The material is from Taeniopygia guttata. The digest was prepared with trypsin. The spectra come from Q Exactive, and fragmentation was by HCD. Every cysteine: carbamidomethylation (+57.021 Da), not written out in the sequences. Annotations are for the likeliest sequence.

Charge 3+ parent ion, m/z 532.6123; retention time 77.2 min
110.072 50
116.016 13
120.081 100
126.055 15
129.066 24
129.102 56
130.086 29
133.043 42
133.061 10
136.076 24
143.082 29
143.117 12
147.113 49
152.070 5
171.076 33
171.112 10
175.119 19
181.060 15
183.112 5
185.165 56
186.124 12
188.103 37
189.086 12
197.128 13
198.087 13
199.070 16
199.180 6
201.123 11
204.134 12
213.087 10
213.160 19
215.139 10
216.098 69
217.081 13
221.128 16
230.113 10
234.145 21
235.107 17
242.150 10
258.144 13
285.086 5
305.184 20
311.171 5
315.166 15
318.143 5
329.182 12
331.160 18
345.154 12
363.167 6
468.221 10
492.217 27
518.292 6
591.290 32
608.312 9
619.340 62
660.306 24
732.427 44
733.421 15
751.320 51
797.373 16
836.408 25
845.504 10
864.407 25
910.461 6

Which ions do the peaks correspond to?
y1 +K	147.113
y2 +S	234.145
y3 +A	305.184
y5 +NV	518.292
y6 +T	619.340
y7 +I	732.427
y8 +I	845.504
b4	492.217
b5 +V	591.290
b6 +C	751.320
b7 +I	864.407
y1-H2O	129.102
y1-NH3	130.086
a7	836.408
int. VAS	258.144
int. ITN-H2O	311.171
int. TNV	315.166
int. ITN	329.182
immonium C(cam)	133.043
immonium Y	136.076

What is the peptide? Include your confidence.
YRGDVCIITNVASK
Estimated probability: 0.99
Other contenders: none found

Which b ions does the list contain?
b4, b5, b6 and b7.

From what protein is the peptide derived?
Putative glutathione peroxidase 4 (B5G1Z3), residues 71 to 84 (shared; other genes: 2).

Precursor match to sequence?
Compared with the calculated m/z (532.6119), the error amounts to +0.8 ppm.

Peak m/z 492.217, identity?
m/z 492.217 is identified as b4, representing the first 4 residues (YRGD), charge 1+.